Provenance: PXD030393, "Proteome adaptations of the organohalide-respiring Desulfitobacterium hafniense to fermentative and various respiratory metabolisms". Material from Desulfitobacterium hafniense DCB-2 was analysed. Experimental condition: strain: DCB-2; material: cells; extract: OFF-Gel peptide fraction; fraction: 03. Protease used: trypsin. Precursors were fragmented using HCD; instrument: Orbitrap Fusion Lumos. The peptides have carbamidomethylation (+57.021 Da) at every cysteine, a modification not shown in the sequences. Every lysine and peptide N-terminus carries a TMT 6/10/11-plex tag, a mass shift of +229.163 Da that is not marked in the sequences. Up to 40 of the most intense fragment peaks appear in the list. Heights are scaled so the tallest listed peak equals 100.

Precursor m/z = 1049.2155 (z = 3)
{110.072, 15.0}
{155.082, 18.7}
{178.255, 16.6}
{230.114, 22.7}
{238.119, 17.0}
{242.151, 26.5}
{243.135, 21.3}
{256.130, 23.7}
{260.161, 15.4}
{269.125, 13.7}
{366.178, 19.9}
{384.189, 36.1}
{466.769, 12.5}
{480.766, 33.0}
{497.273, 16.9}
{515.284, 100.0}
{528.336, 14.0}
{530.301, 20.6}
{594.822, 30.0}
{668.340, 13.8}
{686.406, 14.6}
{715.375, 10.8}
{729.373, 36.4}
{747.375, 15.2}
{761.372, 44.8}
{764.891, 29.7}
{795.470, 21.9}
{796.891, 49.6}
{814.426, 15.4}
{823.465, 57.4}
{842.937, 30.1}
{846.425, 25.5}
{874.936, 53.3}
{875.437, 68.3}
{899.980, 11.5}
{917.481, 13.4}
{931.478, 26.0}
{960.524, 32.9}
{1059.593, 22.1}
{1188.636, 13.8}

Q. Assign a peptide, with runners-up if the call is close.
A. NLATGHHVEM(ox)GEAVGIIAAQSIGEPGTQL
Assignment confidence: confident, 99%
Other possibilities: none

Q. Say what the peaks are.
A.
260.161 y2
515.284 y5
814.426 y8
528.336 b3
686.406 b5
823.465 b6
960.524 b7
480.766 b7++
1059.593 b8
530.301 b8++
1188.636 b9
594.822 b9++
668.340 b10++
761.372 b12++
796.891 b13++
846.425 b14++
874.936 b15++
931.478 b16++
242.151 y2-H2O
243.135 y2-NH3
497.273 y5-H2O
795.470 a6
155.082 internal PG
230.114 internal TQ
238.119 internal PGT-H2O
256.130 internal PGT
366.178 internal HVE
384.189 internal PGTQ
110.072 immonium H
875.437 b15++ isotope

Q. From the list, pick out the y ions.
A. y2, y5 and y8.

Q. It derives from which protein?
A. DNA-directed RNA polymerase subunit beta' (rpoC, Q250N9), residues 867 to 895.

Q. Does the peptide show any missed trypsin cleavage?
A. Zero.

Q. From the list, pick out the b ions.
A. b3, b5, b6, b7, b8, b9, b10, b12, b13, b14, b15 and b16.